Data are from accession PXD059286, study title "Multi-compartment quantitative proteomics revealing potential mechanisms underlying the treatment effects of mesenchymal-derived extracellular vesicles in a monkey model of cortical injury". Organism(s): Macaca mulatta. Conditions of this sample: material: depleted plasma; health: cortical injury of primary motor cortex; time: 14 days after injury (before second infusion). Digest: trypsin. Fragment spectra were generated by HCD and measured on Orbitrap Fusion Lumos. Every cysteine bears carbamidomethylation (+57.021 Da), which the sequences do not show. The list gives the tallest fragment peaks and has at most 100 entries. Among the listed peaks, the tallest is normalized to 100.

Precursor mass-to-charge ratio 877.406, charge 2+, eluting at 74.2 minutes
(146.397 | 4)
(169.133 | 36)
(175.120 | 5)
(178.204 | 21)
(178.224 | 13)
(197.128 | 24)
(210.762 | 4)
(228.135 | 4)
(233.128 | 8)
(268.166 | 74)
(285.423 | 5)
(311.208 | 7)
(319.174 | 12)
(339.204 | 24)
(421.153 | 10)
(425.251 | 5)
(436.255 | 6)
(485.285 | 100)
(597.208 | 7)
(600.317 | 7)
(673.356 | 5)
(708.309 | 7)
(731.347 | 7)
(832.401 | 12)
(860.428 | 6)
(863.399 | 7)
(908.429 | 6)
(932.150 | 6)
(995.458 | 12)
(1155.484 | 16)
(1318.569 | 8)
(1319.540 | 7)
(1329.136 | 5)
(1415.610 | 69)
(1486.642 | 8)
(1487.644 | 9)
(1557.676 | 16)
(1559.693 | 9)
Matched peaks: 169.133: a2, 175.120: y1, 197.128: b2, 268.166: b3, 311.208: a4, 339.204: b4, 421.153: internal-PYC, 436.255: b5, 485.285: y4, 600.317: y5, 708.309: y11++, 731.347: y6, 832.401: y7, 995.458: y8, 1155.484: y9, 1318.569: y10, 1415.610: y11, 1486.642: y12, 1487.644: y12 M+1, 1557.676: y13
Rank 1: PVAAPYCYTMDPNVR - almost certain
Monoisotopic mass: 1752.7964 Da; Intensity explained: 77%; Bonds covered: 11 of 14; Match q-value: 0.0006; Measured neutral mass: 1752.797 Da; Order not shown by the fragments: P1-V2, P12-V14